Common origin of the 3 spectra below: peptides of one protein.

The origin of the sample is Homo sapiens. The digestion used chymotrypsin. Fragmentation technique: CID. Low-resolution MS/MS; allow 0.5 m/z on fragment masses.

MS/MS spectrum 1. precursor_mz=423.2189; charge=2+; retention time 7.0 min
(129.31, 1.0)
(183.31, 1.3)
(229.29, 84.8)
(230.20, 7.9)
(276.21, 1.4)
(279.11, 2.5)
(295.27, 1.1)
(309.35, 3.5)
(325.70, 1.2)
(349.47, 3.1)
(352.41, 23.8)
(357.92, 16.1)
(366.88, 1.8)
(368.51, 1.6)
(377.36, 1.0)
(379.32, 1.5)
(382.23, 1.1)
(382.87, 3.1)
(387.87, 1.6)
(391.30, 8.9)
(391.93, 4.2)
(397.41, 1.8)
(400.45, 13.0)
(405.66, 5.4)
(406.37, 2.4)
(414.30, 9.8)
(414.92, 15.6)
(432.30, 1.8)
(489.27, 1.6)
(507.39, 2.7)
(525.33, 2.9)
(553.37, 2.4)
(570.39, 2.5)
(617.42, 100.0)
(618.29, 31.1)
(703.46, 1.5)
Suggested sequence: M[Oxidation]QRGQPL
Estimated confidence: high, 99%
Interpreted peaks: {"229.29": "y(2)", "309.35": "b(5)(2+)", "357.92": "b(6)(2+)", "489.27": "b(4)", "553.37": "y(5)-NH3", "570.39": "y(5)", "617.42": "b(5)", "618.29": "b(5) iso1"}

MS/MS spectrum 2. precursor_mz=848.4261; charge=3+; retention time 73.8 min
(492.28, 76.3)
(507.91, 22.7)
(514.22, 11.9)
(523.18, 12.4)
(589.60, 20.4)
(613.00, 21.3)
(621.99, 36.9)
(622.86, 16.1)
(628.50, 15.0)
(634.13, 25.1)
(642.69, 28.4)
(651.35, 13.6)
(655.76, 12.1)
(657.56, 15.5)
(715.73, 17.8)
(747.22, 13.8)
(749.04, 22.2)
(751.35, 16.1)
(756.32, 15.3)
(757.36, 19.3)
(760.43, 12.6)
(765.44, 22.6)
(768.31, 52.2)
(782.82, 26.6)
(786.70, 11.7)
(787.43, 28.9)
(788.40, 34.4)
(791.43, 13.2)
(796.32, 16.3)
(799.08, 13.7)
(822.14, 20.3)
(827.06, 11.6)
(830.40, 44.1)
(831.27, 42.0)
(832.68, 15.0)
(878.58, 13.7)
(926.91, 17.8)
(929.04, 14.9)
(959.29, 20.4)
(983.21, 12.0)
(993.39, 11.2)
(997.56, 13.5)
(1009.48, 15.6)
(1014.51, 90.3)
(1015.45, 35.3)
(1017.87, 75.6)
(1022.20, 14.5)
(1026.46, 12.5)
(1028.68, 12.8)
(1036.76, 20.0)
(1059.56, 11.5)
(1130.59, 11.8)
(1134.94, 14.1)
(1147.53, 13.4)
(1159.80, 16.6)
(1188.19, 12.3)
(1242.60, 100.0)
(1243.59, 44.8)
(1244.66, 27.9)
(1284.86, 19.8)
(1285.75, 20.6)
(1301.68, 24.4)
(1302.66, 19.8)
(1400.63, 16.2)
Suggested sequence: QPLSPEKYVTSAPMPEPQAPGRY
Estimated confidence: high, 99%
Interpreted peaks: {"492.28": "y(4)", "507.91": "y(9)(2+)", "621.99": "y(11)(2+)", "651.35": "b(12)(2+)", "657.56": "y(12)(2+)", "751.35": "y(14)(2+)", "765.44": "b(14)(2+)", "788.40": "y(7)", "878.58": "b(16)(2+)", "926.91": "b(17)(2+)", "1014.51": "y(9)", "1015.45": "y(9) iso1", "1026.46": "b(19)(2+)", "1059.56": "y(19)(2+)", "1159.80": "y(21)(2+)", "1242.60": "y(11)", "1243.59": "y(11) iso1", "1301.68": "b(12)", "1302.66": "b(12) iso1", "1400.63": "y(13)"}

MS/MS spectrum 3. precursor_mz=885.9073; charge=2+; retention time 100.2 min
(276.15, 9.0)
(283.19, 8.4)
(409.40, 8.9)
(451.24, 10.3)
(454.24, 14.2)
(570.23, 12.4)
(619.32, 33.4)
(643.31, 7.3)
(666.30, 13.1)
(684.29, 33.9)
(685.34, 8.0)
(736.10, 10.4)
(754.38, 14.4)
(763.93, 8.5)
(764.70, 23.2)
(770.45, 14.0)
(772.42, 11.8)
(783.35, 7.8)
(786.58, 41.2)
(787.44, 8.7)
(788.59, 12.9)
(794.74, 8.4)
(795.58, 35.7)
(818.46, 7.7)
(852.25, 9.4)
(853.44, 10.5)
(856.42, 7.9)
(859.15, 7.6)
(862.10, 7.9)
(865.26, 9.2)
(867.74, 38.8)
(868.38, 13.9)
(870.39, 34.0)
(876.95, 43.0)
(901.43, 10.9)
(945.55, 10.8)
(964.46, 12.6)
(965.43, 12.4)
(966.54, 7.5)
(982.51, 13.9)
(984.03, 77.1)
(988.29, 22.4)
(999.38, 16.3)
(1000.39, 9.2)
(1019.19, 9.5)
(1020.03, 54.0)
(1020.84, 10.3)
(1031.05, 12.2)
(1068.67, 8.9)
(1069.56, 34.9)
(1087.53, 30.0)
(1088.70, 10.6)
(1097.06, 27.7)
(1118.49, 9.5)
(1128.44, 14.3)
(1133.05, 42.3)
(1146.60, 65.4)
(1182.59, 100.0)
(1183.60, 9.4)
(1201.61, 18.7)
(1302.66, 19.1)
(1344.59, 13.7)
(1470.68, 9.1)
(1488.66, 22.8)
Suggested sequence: ILTVSEEEWNTGETY
Estimated confidence: high, 99%
Interpreted peaks: {"283.19": "y(2)", "409.40": "b(4)-H2O", "570.23": "y(5)", "643.31": "b(6)", "666.30": "y(6)-H2O", "684.29": "y(6)", "685.34": "y(6) iso1", "754.38": "b(7)-H2O", "772.42": "b(7)", "870.39": "y(7)", "876.95": "precursor-H2O(2+)", "901.43": "b(8)", "999.38": "y(8)", "1000.39": "y(8) iso1", "1069.56": "b(9)-H2O", "1087.53": "b(9)", "1088.70": "b(9) iso1", "1128.44": "y(9)", "1201.61": "b(10)", "1302.66": "b(11)", "1344.59": "y(11)", "1470.68": "b(13)-H2O", "1488.66": "b(13)"}

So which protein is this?
Immunoglobulin heavy constant mu (IGHM, P01871).

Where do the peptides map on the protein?
MQRGQPL (366-372), QPLSPEKYVTSAPMPEPQAPGRY (370-392), ILTVSEEEWNTGETY (397-411).

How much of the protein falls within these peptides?
Coverage = 42/474 residues = 9%.